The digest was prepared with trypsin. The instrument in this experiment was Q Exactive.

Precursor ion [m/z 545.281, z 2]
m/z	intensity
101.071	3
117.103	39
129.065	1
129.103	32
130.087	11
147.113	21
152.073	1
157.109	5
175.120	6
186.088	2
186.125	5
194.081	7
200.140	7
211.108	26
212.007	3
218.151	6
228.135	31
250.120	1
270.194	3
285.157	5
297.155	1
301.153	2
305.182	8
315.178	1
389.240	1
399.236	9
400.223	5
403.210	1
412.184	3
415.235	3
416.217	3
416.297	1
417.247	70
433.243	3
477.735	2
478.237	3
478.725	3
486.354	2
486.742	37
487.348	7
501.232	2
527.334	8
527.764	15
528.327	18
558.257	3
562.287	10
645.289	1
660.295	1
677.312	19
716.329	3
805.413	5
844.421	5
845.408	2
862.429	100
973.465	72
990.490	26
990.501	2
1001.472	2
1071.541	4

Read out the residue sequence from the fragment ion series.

The uncharged mass of the precursor at m/z 545.281 (2+) is 1088.547 Da.

y series (read from the C-terminus; start 19.018, water plus a proton):
y1 147.113: +128.095 = K
y2 218.151: +71.038 = A
y3 305.182: +87.031 = S
y4 433.243: +128.061 = Q
y5 562.287: +129.044 = E
y6 677.312: +115.025 = D
y7 805.413: +128.101 = K
y8 862.429: +57.016 = G
y9 990.490: +128.061 = Q
What remains between the final y ion and the whole peptide (MH+)? 99.06 = V

b ions: N-terminus first, starting mass one proton (1.007):
b2 228.135: +227.128 = a gap that may be A + R, or L/I + N, or Q + V (this step gives no order)
b3 285.157: +57.022 = G

The match is VQGKDEQSAK (calculated mass 1088.546 Da).

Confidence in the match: 0.99
Explained peaks: 147.113 -> y(1) | 218.151 -> y(2) | 305.182 -> y(3) | 433.243 -> y(4) | 562.287 -> y(5) | 677.312 -> y(6) | 805.413 -> y(7) | 403.210 -> y(7)^2 | 862.429 -> y(8) | 990.490 -> y(9) | 228.135 -> b(2) | 285.157 -> b(3) | 129.103 -> y(1)-H2O | 130.087 -> y(1)-NH3 | 415.235 -> y(4)-H2O | 416.217 -> y(4)-NH3 | 660.295 -> y(6)-NH3 | 844.421 -> y(8)-H2O | 845.408 -> y(8)-NH3 | 973.465 -> y(9)-NH3 | 486.742 -> y(9)-H2O^2 | 211.108 -> b(2)-NH3 | 200.140 -> a(2) | 186.088 -> int(QG) | 186.125 -> int(GK) | 301.153 -> int(GKD) | 501.232 -> int(KDEQ) | 101.071 -> imm Q